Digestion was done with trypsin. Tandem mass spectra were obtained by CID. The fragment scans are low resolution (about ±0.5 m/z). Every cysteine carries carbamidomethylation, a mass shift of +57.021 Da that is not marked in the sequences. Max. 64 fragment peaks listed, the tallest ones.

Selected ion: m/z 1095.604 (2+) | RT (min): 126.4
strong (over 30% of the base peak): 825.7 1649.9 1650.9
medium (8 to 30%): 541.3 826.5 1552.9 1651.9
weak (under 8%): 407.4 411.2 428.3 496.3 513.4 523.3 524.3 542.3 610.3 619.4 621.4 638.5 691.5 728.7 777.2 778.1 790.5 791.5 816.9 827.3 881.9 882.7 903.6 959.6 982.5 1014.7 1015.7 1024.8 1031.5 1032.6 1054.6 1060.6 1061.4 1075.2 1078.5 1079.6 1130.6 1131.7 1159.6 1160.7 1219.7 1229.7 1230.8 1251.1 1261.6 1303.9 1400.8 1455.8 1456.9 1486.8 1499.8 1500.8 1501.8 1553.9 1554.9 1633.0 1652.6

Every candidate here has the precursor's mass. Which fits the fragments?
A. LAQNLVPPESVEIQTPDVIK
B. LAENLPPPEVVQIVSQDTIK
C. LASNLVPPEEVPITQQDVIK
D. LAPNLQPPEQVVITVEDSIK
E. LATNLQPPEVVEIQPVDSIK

Candidate B: LAENLPPPEVVQIVSQDTIK.

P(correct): 0.99
Peak identities: 428.3 b4; 513.4 a5; 524.3 b5-NH3; 541.3 b5; 542.3 b5 isotope; 638.5 b6; 691.5 y6; 728.7 y13++; 790.5 y7; 791.5 y7 isotope; 825.7 y15++; 881.9 y16++; 1014.7 y9-NH3; 1031.5 y9; 1060.6 b10; 1061.4 b10 isotope; 1130.6 y10; 1131.7 a11; 1499.8 b14; 1500.8 b14 isotope; 1552.9 y14; 1553.9 y14 isotope; 1633.0 y15-NH3; 1649.9 y15; 1650.9 y15 isotope